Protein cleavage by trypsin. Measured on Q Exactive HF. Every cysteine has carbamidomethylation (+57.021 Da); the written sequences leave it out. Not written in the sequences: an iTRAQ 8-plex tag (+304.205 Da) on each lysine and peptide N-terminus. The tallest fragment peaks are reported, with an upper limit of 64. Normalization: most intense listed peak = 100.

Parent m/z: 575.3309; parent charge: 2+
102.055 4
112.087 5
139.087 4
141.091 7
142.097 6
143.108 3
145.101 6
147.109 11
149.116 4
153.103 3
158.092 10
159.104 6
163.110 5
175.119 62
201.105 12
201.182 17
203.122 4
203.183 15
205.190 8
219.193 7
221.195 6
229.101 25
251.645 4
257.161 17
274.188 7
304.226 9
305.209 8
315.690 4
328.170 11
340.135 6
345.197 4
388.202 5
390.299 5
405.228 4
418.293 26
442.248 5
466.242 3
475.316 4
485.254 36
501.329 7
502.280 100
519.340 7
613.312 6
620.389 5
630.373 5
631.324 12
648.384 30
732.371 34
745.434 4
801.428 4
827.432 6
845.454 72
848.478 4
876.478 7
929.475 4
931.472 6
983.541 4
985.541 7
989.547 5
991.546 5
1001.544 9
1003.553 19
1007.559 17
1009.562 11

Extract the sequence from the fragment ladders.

Precursor: m/z 575.3309; charge: 2+; neutral mass: 1148.647 Da.

y ladder, starting at 19.018 for water plus a proton, read from the C-terminus:
y1 175.119: +156.101 = R
y2 274.188: +99.069 = V
y3 405.228: +131.040 = M
y4 502.280: +97.052 = P
y5 631.324: +129.044 = E
y6 732.371: +101.047 = T
Final y -> MH+: 417.28 = L/I with the terminal +304.21

b series (read from the N-terminus; start 1.007, a proton):
b1 418.293: +417.286 = L/I with the terminal +304.21
b2 519.340: +101.047 = T
b3 648.384: +129.044 = E
b4 745.434: +97.050 = P
b5 876.478: +131.044 = M
Interval from the last b ion to the full peptide (MH+ less H2O): 255.17 = a gap that may be R + V (this step gives no order)

The assignment is LTEPMVR, and calculation gives its mass as 1148.653 Da. Note that the steps do not separate L from I.

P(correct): 0.99
Ion assignments:
102.055 imm. E
112.087 imm. R-NH3
158.092 y1-NH3
175.119 y1
201.105 int PM-CO
229.101 int PM
251.645 y4++
257.161 y2-NH3
274.188 y2
328.170 int PMV
388.202 y3-NH3
390.299 a1
405.228 y3
418.293 b1
485.254 y4-NH3
501.329 b2-H2O
502.280 y4
519.340 b2
613.312 y5-H2O
620.389 a3
630.373 b3-H2O
631.324 y5
648.384 b3
732.371 y6
745.434 b4
876.478 b5